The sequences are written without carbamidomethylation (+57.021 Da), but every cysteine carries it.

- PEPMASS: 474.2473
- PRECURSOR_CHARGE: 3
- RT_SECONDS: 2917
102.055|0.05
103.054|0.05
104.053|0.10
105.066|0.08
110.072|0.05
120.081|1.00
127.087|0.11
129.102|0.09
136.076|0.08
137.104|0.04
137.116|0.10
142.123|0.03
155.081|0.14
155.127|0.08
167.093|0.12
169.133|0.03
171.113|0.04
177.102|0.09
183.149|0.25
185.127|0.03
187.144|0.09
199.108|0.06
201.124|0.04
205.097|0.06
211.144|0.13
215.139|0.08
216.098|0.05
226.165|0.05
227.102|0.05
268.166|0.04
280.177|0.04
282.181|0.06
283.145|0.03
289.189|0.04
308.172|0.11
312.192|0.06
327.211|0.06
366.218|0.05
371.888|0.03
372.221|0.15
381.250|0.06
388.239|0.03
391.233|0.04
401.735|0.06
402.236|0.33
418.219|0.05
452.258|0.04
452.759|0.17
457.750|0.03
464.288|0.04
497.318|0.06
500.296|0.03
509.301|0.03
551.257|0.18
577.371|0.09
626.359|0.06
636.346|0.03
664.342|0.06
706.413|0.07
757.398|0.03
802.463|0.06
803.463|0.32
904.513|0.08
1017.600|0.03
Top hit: unidentified
Measured neutral mass: 1419.720 Da

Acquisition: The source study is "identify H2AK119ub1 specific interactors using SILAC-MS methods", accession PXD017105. Sample: Homo sapiens. The sample: strain: HEK293T; material: nuclear extract pull-down; extract: mononucleosome pull-down, in-gel digest; bait: H2AK119ub1 mononucleosome and unmodified H2A mononucleosome mixed. Digestion enzyme: trypsin. The mass spectrometer used was Q Exactive, with HCD as the fragmentation method.